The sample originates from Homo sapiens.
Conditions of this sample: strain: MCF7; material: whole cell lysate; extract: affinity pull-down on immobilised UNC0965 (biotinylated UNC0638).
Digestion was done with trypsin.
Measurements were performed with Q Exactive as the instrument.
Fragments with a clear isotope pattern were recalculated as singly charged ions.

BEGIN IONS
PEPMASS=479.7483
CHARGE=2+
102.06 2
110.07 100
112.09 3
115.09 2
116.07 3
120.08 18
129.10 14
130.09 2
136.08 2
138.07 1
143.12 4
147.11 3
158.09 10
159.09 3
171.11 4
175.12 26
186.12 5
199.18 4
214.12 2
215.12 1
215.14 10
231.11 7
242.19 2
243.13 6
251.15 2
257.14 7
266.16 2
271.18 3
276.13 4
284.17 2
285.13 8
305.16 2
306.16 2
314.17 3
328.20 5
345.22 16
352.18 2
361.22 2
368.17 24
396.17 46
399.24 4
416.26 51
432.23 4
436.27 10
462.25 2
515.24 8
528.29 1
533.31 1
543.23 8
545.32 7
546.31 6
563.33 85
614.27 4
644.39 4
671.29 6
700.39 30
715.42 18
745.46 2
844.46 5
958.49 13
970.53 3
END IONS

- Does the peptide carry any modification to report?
  Yes, record cyclisation to pyroglutamate on the N-terminus.

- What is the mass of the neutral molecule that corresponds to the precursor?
  The neutral mass is 957.482 Da, from (m/z − 1.00728) × 2.

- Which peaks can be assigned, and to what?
  175.12 y1 +R | 345.22 y3 +GI | 416.26 y4 +A | 563.33 y5 +F | 700.39 y6 +H | 396.17 b3 +(-17.03)-QFH | 543.23 b4 +F | 614.27 b5 +A | 671.29 b6 +G | 158.09 y1-NH3 | 271.18 y2-NH3 | 328.20 y3-NH3 | 399.24 y4-NH3 | 546.31 y5-NH3 | 231.11 a2 | 368.17 a3 | 515.24 a4 | 958.49 precursor | 143.12 GI-CO internal | 171.11 GI internal | 257.14 FH-CO internal | 276.13 FAG internal | 285.13 FH internal | 110.07 imm. H | 112.09 imm. R-NH3 | 120.08 imm. F

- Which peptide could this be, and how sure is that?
  (-17.03)-QFHFAGIR [firm, 99%]